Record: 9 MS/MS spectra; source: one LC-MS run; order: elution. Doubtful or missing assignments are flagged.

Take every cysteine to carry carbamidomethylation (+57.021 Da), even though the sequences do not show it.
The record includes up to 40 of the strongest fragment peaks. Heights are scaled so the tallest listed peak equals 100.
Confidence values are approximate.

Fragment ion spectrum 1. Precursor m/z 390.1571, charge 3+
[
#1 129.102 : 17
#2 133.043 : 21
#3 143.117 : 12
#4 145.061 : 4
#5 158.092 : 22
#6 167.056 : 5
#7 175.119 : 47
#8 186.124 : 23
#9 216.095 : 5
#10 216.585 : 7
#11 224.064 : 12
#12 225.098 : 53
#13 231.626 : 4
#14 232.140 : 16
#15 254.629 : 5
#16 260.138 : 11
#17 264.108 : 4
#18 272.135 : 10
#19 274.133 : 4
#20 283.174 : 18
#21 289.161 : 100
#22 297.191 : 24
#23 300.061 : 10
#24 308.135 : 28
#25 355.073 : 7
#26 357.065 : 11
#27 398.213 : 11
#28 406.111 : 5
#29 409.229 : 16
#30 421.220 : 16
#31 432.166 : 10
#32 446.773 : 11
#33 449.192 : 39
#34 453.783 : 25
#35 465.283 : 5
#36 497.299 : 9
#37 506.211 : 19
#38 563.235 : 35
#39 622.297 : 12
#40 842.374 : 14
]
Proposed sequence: SHT[+79.9663]LSGGCGGR, probability 75%; else SHTLS[+79.9663]GGCGGR, probability 10%; else S[+79.9663]HTLSGGCGGR, probability 10%
Too few site-determining ions to place the modification firmly.
Organism: Homo sapiens; Measured neutral mass: 1167.449 Da
Labelled peaks for the leading candidate:
289.161	y3
225.098	b2
175.119	y1
449.192	y4
563.235	y6
308.135	b3-98
158.092	y1-17
133.043	imm(C(cam))
506.211	y5
232.140	y2
421.220	b4-98
622.297	b7-98
272.135	y3-17
432.166	y4-17
216.585	y4-17^2+
406.111	b3
254.629	b5-98^2+
145.061	internal SG

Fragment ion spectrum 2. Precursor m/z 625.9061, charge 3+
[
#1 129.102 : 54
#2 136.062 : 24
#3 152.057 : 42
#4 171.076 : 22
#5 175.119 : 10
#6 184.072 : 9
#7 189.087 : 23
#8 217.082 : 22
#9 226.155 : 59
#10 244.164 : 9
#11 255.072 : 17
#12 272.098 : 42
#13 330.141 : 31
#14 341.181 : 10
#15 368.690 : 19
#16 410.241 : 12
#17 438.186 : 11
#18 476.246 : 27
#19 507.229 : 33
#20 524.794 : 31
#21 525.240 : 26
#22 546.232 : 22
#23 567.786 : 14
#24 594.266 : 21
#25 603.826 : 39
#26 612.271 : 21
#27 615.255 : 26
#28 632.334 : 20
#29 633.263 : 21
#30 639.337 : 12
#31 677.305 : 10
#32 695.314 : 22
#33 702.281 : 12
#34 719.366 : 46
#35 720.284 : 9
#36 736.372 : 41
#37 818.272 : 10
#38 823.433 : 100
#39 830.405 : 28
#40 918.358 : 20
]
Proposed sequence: GGHSSVSTESESSS[+79.9663]FHSS, probability 60%; else GGHSSVSTESESS[+79.9663]SFHSS, probability 15%; else GGHSSVSTESES[+79.9663]SSFHSS, probability 5%
Too few site-determining ions to place the modification firmly.
Measured neutral mass: 1874.696 Da
Labelled peaks for the leading candidate:
507.229	b6-18
330.141	y3
525.240	b6
695.314	b8-18
546.232	y5-98
594.266	b7-18
633.263	y6-98
612.271	b7
818.272	y7
720.284	y7-98

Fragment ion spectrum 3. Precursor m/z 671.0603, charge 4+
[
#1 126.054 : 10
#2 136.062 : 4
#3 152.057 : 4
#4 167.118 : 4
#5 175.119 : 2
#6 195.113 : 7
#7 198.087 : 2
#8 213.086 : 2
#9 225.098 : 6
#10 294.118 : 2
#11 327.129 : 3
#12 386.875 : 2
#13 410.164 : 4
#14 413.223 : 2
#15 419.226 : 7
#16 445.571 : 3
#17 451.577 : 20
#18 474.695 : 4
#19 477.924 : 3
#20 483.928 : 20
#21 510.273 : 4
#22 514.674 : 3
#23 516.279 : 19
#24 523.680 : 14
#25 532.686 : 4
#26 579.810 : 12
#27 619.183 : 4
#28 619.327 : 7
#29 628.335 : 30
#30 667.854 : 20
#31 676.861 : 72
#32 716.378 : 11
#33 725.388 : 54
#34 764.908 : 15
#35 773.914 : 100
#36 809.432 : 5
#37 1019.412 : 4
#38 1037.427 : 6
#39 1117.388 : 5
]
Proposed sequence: SHS[+79.9663]GTSPDNTAPPPPPPRPQPSHSR, probability 45%; else SHSGTS[+79.9663]PDNTAPPPPPPRPQPSHSR, probability 35%; else SHSGT[+79.9663]SPDNTAPPPPPPRPQPSHSR, probability 5%
Too few site-determining ions to place the modification firmly.
Organism: Homo sapiens; Measured neutral mass: 2680.212 Da
Labelled peaks for the leading candidate:
773.914	y14^2+
676.861	y12^2+
725.388	y13^2+
628.335	y11^2+
451.577	y12^3+
667.854	y12-18^2+
483.928	y13^3+
516.279	y14^3+
764.908	y14-18^2+
523.680	b10-18^2+
579.810	y10^2+
716.378	y13-18^2+
195.113	internal PP
419.226	y11^3+
619.327	y11-18^2+
1037.427	b11-98
225.098	b2
1117.388	b11-18
809.432	y15^2+
532.686	b10^2+
619.183	b6-18
167.118	internal PP-28
327.129	internal PDN
294.118	b3-98
213.086	internal PD
175.119	y1
386.875	y10^3+

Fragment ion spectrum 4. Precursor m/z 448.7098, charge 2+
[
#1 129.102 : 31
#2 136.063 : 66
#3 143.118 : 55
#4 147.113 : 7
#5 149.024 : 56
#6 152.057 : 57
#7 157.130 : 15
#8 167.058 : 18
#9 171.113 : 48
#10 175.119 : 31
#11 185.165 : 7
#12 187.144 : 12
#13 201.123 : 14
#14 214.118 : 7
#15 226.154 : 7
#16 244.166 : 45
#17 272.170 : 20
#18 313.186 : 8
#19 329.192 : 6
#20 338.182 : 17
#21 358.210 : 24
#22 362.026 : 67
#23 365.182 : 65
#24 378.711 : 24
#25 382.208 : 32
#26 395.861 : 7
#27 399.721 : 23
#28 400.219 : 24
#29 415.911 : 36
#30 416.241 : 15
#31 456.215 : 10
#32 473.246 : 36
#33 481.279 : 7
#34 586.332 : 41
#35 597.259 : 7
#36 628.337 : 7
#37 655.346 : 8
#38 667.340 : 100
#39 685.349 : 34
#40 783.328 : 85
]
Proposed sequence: IGEVSS[+79.9663]PK, probability 90%; else IGEVS[+79.9663]SPK, probability 10%
Too few site-determining ions to place the modification firmly.
Calculated monoisotopic mass: 895.4052 Da; Explained intensity: 32%; Organism: Homo sapiens; Measured neutral mass: 895.405 Da; Order taken from the database: V4-S6
Labelled peaks for the leading candidate:
783.328	y7
143.118	a2
171.113	b2
244.166	y2
685.349	y7-98
129.102	y1-18
400.219	y4-98
399.721	precursor-98^2+
313.186	y3-98
226.154	y2-18
147.113	y1
597.259	y5

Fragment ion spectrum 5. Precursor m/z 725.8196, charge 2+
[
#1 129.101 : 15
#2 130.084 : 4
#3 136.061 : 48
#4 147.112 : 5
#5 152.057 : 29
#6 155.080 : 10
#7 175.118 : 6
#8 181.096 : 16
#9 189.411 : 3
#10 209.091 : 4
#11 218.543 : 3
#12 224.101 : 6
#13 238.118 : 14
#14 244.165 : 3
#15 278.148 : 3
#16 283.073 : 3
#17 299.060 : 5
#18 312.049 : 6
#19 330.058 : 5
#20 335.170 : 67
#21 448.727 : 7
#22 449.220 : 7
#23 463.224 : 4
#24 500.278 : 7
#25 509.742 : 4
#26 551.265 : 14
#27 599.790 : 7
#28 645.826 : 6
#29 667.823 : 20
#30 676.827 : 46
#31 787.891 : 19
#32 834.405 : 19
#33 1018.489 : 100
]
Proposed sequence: PGPT[+79.9663]PSGTNVGSSGR, probability 90%
Calculated monoisotopic mass: 1449.6249 Da; Explained intensity: 54%; Organism: Homo sapiens; Measured neutral mass: 1449.625 Da; Order taken from the database: P1-G2, P3-T4, P5-S6, G7-V10, G11-G14
Labelled peaks:
1018.489	y11
335.170	b4-98
676.827	precursor-98^2+
834.405	y9
551.265	y12-98^2+
155.080	b2
599.790	y13-98^2+
175.118	y1
509.742	y11^2+
463.224	y5

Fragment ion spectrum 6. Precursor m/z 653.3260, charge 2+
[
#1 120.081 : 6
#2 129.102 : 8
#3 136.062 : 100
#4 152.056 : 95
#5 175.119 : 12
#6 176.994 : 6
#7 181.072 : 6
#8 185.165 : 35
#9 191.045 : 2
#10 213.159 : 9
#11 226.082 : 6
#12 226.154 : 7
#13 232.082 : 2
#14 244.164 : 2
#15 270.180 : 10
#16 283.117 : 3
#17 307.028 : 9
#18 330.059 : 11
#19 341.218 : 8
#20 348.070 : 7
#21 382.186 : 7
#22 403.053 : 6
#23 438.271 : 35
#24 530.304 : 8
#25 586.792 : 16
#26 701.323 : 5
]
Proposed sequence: LVGATATSS[+79.9663]PPPK, probability 40%; else LVGAT[+79.9663]ATSSPPPK, probability 25%; else LVGATAT[+79.9663]SSPPPK, probability 15%; else LVGATATS[+79.9663]SPPPK, probability 10%
Too few site-determining ions to place the modification firmly.
Organism: Homo sapiens; Measured neutral mass: 1304.637 Da
Labelled peaks for the leading candidate:
438.271	y4
185.165	a2
270.180	b3
213.159	b2
129.102	y1-18
341.218	b4
226.154	y2-18
244.164	y2

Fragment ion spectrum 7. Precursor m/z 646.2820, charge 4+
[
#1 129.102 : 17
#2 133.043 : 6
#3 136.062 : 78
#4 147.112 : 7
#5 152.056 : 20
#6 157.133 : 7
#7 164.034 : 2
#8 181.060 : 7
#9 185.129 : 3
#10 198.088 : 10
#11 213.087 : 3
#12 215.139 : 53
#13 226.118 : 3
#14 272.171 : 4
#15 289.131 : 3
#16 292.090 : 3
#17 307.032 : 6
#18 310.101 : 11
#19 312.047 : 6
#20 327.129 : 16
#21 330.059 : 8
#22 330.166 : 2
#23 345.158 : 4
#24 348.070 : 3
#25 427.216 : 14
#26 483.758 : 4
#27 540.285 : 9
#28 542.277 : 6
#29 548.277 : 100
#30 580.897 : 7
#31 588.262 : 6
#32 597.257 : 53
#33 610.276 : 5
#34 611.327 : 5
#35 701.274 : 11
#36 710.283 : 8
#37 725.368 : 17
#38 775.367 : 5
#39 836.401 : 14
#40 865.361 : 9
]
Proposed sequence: S[+79.9663]QEIDDHQHEMSVLQNAHQQK, probability 98%
Calculated monoisotopic mass: 2581.1017 Da; Explained intensity: 24%; Organism: Homo sapiens; Measured neutral mass: 2581.099 Da; Order taken from the database: S1-Q8, H9-V13, H18-Q20
Labelled peaks:
725.368	y6
129.102	y1-18
327.129	b3-98
836.401	y7-17
427.216	y7^2+
198.088	b2-98
540.285	y4
865.361	b14^2+
710.283	b12-98^2+
147.112	y1
775.367	y13^2+
611.327	y5
483.758	y8^2+

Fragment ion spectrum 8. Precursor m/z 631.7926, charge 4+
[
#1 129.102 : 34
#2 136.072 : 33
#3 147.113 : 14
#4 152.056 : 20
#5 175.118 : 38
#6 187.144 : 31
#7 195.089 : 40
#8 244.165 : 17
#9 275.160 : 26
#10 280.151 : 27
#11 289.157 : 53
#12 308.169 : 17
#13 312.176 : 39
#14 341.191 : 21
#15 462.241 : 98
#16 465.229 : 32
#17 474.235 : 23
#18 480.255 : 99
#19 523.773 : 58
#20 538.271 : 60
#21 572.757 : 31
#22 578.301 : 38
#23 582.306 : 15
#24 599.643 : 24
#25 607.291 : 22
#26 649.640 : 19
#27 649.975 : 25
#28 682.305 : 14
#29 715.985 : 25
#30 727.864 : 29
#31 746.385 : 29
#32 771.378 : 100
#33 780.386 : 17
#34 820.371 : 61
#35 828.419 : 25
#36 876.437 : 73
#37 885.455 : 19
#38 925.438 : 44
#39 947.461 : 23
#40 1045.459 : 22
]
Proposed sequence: HGLATPPLSSTLRS[+79.9663]PSHS[+79.9663]PEHR, probability 35%; else HGLATPPLSS[+79.9663]TLRSPSHS[+79.9663]PEHR, probability 15%; else HGLATPPLS[+79.9663]STLRSPSHS[+79.9663]PEHR, probability 15%; else HGLATPPLSSTLRSPS[+79.9663]HS[+79.9663]PEHR, probability 10%
Too few site-determining ions to place the modification firmly.
Measured neutral mass: 2523.141 Da
Labelled peaks for the leading candidate:
480.255	b5
462.241	b5-18
820.371	y14-98^2+
538.271	y4
289.157	b6^2+
925.438	y16-98^2+
195.089	b2
312.176	y2
175.118	y1
280.151	b6-18^2+
715.985	y18^3+
607.291	b17^3+
308.169	b3
682.305	y17^3+

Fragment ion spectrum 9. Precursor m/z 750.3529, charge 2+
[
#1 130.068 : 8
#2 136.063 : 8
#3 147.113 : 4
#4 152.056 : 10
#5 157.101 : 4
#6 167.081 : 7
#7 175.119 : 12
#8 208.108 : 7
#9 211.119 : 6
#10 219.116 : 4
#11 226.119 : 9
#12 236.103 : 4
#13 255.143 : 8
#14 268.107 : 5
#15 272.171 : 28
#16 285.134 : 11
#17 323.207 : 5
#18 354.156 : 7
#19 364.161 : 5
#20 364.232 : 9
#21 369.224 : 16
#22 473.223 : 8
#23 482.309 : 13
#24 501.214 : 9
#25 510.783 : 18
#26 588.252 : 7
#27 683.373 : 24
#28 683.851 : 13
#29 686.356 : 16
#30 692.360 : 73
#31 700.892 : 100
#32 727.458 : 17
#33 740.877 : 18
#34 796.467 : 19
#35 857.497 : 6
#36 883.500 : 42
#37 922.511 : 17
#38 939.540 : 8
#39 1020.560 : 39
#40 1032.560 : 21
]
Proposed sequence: SS[+79.9663]PQHSLSNPLPR, probability 60%; else S[+79.9663]SPQHSLSNPLPR, probability 35%
Too few site-determining ions to place the modification firmly.
Organism: Homo sapiens; Measured neutral mass: 1498.691 Da
Labelled peaks for the leading candidate:
883.500	y8
1020.560	y9
272.171	y2
796.467	y7
510.783	y9^2+
482.309	y4
175.119	y1
255.143	y2-17

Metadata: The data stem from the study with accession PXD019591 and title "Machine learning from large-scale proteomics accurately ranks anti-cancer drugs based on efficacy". The sample originates from Homo sapiens. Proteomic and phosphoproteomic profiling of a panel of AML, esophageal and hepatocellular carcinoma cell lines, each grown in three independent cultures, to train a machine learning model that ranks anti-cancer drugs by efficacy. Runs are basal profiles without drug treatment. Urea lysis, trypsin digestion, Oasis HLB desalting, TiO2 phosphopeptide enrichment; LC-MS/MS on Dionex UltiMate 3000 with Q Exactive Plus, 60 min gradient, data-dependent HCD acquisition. Sample details: material: cancer cell line. Digest: trypsin. Measured on Q Exactive Plus.